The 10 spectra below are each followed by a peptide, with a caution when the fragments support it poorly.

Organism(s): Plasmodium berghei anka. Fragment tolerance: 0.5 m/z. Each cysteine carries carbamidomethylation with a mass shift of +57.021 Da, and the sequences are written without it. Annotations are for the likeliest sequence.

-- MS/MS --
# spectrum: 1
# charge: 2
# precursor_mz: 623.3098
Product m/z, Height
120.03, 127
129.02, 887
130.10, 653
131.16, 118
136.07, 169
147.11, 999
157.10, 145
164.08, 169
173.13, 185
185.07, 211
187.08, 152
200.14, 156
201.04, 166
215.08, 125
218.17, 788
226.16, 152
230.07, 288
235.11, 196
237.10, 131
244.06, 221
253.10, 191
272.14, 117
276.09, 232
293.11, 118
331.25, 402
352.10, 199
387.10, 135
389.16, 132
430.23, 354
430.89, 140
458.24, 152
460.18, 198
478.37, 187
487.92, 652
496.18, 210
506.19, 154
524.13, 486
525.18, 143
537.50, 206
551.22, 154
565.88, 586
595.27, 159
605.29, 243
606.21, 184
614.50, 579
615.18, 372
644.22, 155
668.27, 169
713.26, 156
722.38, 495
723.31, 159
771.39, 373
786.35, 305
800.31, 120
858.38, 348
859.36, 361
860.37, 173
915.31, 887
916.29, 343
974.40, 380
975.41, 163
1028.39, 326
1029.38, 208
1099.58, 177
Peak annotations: 147.11 y1, 218.17 y2, 331.25 y3, 460.18 y4, 722.38 y6, 859.36 y7, 430.23 y7++, 974.40 y8, 487.92 y8++, 537.50 y9++, 565.88 y10++, 173.13 b2, 272.14 b3, 387.10 b4, 524.13 b5, 786.35 b7, 915.31 b8, 1028.39 b9, 1099.58 b10, 129.02 y1-H2O, 200.14 y2-H2O, 201.04 y2-NH3, 506.19 b5-H2O, 244.06 a3, 496.18 a5, 595.27 a6, 605.29 y5-H2O or b6-H2O, 614.50 prec-H2O++, 136.07 imm(Y), 525.18 b5 M+1, 723.31 y6 M+1, 860.37 y7 M+1, 916.29 b8 M+1, 975.41 y8 M+1, 1029.38 b9 M+1
Shortlist:
1. N[Deamidated]GVDHVYELAK: 99%

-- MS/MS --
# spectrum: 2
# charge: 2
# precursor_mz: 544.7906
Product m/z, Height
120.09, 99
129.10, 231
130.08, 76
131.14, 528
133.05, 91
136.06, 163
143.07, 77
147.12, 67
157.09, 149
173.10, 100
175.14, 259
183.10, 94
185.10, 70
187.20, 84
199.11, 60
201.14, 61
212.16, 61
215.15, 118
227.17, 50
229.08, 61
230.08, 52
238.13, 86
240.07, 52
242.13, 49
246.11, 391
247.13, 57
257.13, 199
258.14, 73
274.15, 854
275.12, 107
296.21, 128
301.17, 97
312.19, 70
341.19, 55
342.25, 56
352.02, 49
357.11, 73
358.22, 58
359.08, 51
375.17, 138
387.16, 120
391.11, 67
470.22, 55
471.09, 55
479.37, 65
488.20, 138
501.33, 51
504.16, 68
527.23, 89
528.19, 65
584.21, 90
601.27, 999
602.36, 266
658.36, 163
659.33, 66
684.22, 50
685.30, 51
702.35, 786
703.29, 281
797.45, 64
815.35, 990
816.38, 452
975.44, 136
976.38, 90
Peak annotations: 175.14 y1, 391.11 y3, 504.16 y4, 601.27 y5, 301.17 y5++, 702.35 y6, 815.35 y7, 975.44 y8, 274.15 b2, 387.16 b3, 488.20 b4, 157.09 y1-H2O, 584.21 y5-NH3, 685.30 y6-NH3, 797.45 y7-H2O, 470.22 b4-H2O, 246.11 a2, 602.36 y5 M+1, 703.29 y6 M+1, 816.38 y7 M+1, 976.38 y8 M+1
Shortlist:
1. LCITPLTDR: 99%

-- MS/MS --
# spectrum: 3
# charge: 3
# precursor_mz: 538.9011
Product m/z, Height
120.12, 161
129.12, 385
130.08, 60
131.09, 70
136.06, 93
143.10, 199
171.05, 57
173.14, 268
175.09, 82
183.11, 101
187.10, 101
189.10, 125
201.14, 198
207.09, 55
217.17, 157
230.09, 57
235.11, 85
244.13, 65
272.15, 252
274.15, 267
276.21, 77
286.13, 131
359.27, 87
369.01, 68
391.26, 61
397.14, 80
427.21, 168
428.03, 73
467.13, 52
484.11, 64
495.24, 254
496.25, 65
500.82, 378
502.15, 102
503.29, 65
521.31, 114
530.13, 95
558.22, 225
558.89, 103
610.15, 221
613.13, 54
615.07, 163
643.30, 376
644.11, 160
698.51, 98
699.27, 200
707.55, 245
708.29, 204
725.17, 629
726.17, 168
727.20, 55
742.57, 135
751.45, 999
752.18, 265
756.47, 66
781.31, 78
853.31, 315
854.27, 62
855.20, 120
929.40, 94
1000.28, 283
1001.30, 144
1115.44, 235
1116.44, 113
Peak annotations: 175.09 y1, 495.24 y3, 610.15 y4, 725.17 y5, 853.31 y6, 427.21 y6++, 1000.28 y7, 500.82 y7++, 1115.44 y8, 558.22 y8++, 643.30 y10++, 751.45 y12++, 201.14 b2, 183.11 b2-H2O, 369.01 b4-H2O, 173.14 a2, 615.07 y9++ or b6, 708.29 y11++ or y5-NH3, 120.12 imm(F), 496.25 y3 M+1, 726.17 y5 M+1, 854.27 y6 M+1, 1001.30 y7 M+1, 1116.44 y8 M+1
Shortlist:
1. ISEGIDFKDDCCR: 99%

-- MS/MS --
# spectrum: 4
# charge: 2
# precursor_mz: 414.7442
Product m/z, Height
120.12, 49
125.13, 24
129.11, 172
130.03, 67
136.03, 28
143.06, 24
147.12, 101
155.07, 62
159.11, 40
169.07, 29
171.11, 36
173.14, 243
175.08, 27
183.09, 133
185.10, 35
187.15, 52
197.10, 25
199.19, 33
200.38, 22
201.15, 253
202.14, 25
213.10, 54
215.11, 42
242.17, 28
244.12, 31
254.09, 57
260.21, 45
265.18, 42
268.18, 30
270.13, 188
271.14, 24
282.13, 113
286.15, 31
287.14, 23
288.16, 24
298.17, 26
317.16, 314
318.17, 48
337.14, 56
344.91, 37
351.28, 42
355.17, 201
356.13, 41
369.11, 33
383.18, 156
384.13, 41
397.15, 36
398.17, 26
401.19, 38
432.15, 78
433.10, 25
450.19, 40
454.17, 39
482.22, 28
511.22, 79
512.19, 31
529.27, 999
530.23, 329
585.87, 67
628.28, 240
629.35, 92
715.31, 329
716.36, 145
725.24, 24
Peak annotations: 147.12 y1, 317.16 y3, 432.15 y4, 529.27 y5, 715.31 y7, 213.10 b2, 397.15 b4, 129.11 y1-H2O, 282.13 b3-H2O, 185.10 a2, 433.10 y4 M+1, 530.23 y5 M+1, 716.36 y7 M+1
Shortlist:
1. LVSPN[Deamidated]IGK: 85%
2. LSVPN[Deamidated]IGK: 15%
The order of two neighbouring residues is in doubt.

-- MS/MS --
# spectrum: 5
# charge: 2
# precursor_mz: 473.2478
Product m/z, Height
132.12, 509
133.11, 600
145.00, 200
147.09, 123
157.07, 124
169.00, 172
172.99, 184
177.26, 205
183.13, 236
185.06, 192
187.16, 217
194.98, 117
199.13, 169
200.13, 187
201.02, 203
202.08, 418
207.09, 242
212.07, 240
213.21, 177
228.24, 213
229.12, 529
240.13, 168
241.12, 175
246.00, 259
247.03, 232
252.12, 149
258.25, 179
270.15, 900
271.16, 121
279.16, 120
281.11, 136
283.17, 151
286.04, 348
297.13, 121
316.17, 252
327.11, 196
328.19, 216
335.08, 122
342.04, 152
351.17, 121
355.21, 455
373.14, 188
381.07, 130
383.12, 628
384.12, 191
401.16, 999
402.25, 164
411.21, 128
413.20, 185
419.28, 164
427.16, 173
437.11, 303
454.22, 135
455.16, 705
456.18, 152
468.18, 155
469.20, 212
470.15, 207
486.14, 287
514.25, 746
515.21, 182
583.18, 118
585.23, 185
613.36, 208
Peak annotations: 132.12 y1, 172.99 b2, 286.04 b3, 401.16 b4, 514.25 b5, 613.36 b6, 316.17 y3-NH3, 383.12 b4-H2O, 145.00 a2, 402.25 b4 M+1, 515.21 b5 M+1
Shortlist:
1. N[Deamidated]GLDLVSNL: 99%

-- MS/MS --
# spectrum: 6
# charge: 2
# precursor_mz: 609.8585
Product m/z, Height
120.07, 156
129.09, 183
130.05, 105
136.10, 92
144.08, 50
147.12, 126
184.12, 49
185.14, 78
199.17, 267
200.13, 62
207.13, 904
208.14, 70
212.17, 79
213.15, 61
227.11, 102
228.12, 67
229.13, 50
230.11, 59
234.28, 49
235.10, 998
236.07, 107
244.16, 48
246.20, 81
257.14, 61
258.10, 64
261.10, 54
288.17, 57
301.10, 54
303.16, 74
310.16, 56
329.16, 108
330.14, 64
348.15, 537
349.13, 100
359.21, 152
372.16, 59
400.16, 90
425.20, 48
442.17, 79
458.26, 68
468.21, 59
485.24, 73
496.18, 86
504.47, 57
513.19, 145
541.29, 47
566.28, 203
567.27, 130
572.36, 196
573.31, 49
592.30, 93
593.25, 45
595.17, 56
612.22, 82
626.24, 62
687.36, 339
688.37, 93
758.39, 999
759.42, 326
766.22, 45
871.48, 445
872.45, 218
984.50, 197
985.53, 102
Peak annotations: 147.12 y1, 246.20 y2, 359.21 y3, 458.26 y4, 572.36 y5, 687.36 y6, 758.39 y7, 871.48 y8, 984.50 y9, 566.28 y10++, 235.10 b2, 348.15 b3, 129.09 y1-H2O, 207.13 a2, 120.07 imm(F), 573.31 y5 M+1, 688.37 y6 M+1, 759.42 y7 M+1, 872.45 y8 M+1, 985.53 y9 M+1
Shortlist:
1. SFLIAN[Deamidated]NVLVK: 75%
2. SFLIANN[Deamidated]VLVK: 25%
These differ only in where the modification sits.

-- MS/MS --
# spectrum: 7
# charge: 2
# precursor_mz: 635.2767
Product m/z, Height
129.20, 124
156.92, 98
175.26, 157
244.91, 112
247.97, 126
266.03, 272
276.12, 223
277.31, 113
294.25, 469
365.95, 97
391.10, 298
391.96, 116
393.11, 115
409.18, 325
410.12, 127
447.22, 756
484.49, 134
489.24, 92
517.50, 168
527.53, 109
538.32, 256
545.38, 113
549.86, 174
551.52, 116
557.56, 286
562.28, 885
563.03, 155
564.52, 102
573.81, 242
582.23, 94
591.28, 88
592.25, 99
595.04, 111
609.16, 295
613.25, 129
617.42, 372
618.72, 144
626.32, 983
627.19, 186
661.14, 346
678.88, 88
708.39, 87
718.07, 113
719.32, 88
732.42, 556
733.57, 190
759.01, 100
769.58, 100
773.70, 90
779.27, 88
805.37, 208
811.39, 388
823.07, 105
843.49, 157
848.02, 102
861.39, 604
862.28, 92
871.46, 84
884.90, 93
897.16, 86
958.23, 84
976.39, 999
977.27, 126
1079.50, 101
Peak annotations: 294.25 y2, 276.12 b2, 391.10 b3, 976.39 b8, 562.28 b9++ or y9-H2O++, 626.32 prec-H2O++, 977.27 b8 M+1
Shortlist:
1. KM[Oxidation]N[Deamidated]NIDNQ[Deamidated]M[Oxidation]K: 45%
2. KM[Oxidation]N[Deamidated]NIDN[Deamidated]QM[Oxidation]K: 25%
3. KM[Oxidation]NNIDN[Deamidated]Q[Deamidated]M[Oxidation]K: 20%
4. KM[Oxidation]N[Deamidated]N[Deamidated]IDNQM[Oxidation]K: 5%
These differ only in where the modification sits.

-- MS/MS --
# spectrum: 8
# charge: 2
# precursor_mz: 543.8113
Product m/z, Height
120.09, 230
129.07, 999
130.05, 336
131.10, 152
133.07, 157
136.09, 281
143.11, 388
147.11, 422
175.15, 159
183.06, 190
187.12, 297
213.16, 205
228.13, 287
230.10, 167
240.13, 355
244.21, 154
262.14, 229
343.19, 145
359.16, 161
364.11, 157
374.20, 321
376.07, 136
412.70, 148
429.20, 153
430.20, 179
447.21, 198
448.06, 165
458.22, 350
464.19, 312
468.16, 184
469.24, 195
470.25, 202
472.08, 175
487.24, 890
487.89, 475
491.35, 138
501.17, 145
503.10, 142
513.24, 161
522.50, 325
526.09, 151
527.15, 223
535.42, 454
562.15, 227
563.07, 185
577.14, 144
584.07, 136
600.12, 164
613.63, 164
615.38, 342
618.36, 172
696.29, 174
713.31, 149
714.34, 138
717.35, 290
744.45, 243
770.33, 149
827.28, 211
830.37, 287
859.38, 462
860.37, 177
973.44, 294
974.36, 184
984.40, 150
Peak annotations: 147.11 y1, 374.20 y3, 487.24 y4, 615.38 y5, 744.45 y6, 859.38 y7, 430.20 y7++, 973.44 y8, 228.13 b2, 343.19 b3, 472.08 b4, 713.31 b6, 129.07 y1-H2O, 470.25 y4-NH3, 696.29 b6-NH3, 860.37 y7 M+1, 974.36 y8 M+1
Shortlist:
1. INN[Deamidated]EKIINK: 99%

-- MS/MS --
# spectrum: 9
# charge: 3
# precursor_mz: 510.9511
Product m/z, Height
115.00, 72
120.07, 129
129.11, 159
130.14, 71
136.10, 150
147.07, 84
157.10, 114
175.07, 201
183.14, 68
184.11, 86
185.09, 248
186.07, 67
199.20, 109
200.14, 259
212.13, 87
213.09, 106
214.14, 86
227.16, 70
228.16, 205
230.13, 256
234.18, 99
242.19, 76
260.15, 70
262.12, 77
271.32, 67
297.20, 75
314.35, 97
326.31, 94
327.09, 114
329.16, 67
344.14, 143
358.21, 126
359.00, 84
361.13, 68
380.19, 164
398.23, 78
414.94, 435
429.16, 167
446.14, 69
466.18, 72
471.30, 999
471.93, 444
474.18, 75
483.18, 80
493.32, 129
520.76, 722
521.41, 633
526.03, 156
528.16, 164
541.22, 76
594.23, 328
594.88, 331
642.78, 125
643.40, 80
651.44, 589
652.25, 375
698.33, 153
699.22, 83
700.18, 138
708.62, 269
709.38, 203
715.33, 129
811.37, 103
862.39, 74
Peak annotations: 175.07 y1, 541.22 y4, 715.33 y6, 358.21 y6++, 414.94 y7++, 471.30 y8++, 520.76 y9++, 594.23 y10++, 651.44 y11++, 230.13 b2, 344.14 b3, 157.10 y1-H2O, 212.13 b2-H2O, 213.09 b2-NH3, 327.09 b3-NH3, 474.18 b4-NH3, 120.07 imm(F)
Shortlist:
1. NN[Deamidated]NFVIISSPLRR: 55%
2. N[Deamidated]NNFVIISSPLRR: 40%
These differ only in where the modification sits.

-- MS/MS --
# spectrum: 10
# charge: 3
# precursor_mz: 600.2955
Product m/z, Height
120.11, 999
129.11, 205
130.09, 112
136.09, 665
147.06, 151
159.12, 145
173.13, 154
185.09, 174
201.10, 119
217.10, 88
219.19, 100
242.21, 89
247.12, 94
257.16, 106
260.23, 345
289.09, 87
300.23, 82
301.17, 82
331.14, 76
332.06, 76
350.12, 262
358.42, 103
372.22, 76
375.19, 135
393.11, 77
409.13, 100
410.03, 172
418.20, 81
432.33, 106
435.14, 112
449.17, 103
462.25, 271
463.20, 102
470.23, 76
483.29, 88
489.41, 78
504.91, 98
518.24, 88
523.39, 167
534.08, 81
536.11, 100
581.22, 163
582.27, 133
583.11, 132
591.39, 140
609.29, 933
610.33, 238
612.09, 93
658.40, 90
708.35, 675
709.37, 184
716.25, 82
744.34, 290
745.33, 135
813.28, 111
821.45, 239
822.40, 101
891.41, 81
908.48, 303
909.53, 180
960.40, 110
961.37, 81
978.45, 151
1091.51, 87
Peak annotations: 147.06 y1, 260.23 y2, 375.19 y3, 462.25 y4, 609.29 y5, 708.35 y6, 821.45 y7, 908.48 y8, 289.09 b2, 418.20 b3, 581.22 b4, 744.34 b5, 891.41 b6, 978.45 b7, 1091.51 b8, 129.11 y1-H2O, 960.40 b7-H2O, 716.25 a5, 120.11 imm(F), 136.09 imm(Y), 463.20 y4 M+1, 610.33 y5 M+1, 709.37 y6 M+1, 745.33 b5 M+1, 822.40 y7 M+1, 909.53 y8 M+1, 961.37 b7-H2O M+1
Shortlist:
1. CKEYYFSLVFSDLK: 99%